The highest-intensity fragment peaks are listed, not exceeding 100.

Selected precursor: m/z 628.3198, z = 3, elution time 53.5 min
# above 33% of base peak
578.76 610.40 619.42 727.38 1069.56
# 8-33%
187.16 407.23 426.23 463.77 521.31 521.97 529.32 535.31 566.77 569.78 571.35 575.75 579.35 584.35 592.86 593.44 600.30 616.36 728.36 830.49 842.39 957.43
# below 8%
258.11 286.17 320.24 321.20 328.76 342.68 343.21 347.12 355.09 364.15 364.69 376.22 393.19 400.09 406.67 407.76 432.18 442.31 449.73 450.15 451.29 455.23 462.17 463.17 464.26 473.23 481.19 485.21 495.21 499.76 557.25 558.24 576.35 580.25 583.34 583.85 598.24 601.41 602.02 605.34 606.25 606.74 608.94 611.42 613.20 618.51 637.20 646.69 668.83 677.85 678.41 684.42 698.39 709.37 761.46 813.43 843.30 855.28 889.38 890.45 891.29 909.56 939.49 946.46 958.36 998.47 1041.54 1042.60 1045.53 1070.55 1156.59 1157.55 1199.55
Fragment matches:
364.15	y7++
407.23	b4++
432.18	y4
442.31	b1
463.77	b5++
521.31	b6++
529.32	y5
535.31	y10++
569.78	b7-H2O++
571.35	b2
578.76	b7++
600.30	y11++
677.85	b9++
684.42	b3
727.38	y7
728.36	y7 isotope
813.43	b4
842.39	y8
843.30	y8 isotope
957.43	y9
958.36	y9 isotope
1041.54	b6
1042.60	b6 isotope
1156.59	b7
1157.55	b7 isotope
1199.55	y11
Call: [+304.2071]-HEIELDDPTPAADR (confident)
Monoisotopic mass: 1881.9393 Da
Precursor error: -0.9 ppm
Bond coverage: 9 of 13
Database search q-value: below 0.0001
Protein match: Outer membrane stress sensor protease DegS (KY5_2774, A0A291Q840)
Position in protein: 135-148
Protein's organism: Streptomyces formicae
Observed mass: 1881.938 Da
Order not shown by the fragments: P8-T9, A11-R14

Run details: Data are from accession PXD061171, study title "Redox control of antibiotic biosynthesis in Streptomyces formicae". The sample material stems from Streptomyces formicae. Proteolytic enzyme: trypsin. Which instrument and fragmentation? Orbitrap Eclipse and CID. Fragment masses are of low resolution, good to about 0.5 m/z.